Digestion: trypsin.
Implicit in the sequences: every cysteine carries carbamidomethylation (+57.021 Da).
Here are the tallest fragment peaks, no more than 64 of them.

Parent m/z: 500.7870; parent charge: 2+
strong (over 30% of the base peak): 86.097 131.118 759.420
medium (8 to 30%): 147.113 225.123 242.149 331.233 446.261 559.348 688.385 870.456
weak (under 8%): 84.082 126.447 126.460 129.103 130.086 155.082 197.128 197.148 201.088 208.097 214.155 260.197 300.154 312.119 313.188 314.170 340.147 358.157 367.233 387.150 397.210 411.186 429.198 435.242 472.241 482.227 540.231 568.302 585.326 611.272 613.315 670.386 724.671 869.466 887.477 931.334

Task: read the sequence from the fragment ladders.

The precursor sits at m/z 500.7870 with charge 2+, so the neutral mass is 999.559 Da.

y-ion series, C-terminus onward, starting at 19.018 (water plus a proton):
y1 147.113: +128.095 = K
y2 260.197: +113.084 = L/I
y3 331.233: +71.036 = A
y4 446.261: +115.028 = D
y5 559.348: +113.087 = L/I
y6 688.385: +129.037 = E
y7 759.420: +71.035 = A
y8 887.477: +128.057 = Q
Remainder from the last y ion to MH+: 113.09 = L/I

b ladder, read from the N-terminal end, beginning with a proton (1.007):
b2 242.149: +241.142 = a gap that could be L/I + Q
b3 313.188: +71.039 = A

Record: peptide LQAELDAIK, matched; mass 999.560 Da, calculated. The mass differences alone cannot distinguish L from I.

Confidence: 99%
Peak assignments:
84.08 imm(K-NH3)
86.10 imm(L/I)
129.10 y1-H2O
130.09 y1-NH3
147.11 y1
201.09 AE internal
214.16 a2
225.12 b2-NH3
242.15 b2
260.20 y2
300.15 LDA internal
313.19 b3
314.17 AEL internal
331.23 y3
429.20 AELD internal
435.24 y8-H2O++
446.26 y4
559.35 y5
670.39 y6-H2O
688.39 y6
759.42 y7
869.47 y8-H2O
870.46 y8-NH3
887.48 y8